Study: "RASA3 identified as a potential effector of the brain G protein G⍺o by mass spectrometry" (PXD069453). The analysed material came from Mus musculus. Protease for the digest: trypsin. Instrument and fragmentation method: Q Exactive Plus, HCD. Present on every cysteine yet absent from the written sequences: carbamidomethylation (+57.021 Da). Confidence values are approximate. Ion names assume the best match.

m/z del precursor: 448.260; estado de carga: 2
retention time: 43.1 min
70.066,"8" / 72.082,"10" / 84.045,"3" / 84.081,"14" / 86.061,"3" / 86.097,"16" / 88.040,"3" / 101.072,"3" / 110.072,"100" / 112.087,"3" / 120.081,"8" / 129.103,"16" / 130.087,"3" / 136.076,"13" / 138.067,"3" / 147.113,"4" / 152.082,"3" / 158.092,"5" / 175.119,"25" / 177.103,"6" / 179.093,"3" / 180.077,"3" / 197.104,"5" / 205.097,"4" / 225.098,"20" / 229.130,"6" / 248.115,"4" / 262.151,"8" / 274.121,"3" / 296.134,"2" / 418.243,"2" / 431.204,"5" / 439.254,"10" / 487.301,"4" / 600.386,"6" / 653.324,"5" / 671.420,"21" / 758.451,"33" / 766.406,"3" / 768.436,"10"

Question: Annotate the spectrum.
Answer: 175.119: y1 +R | 487.301: y4 +AQL | 600.386: y5 +L | 671.420: y6 +A | 758.451: y7 +S | 225.098: b2 +HS | 296.134: b3 +A | 158.092: y1-NH3 | 197.104: a2 | 439.254: p-H2O²⁺ | 84.045: imm(Q-NH3) | 86.097: imm(L/I) | 101.072: imm(Q) | 110.072: imm(H) | 112.087: imm(R-NH3)

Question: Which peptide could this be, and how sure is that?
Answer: HSALAQLR
Reliability: 99%
Close rivals: none

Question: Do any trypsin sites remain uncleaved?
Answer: No.

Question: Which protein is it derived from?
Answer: 2-amino-3-ketobutyrate coenzyme A ligase, mitochondrial (Gcat, O88986), residues 18 to 25.

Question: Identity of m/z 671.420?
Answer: m/z 671.420: y6, the last 6 residues (ALAQLR), charge 1+.

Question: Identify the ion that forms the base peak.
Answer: It is imm(H) at m/z 110.072: the immonium ion of histidine.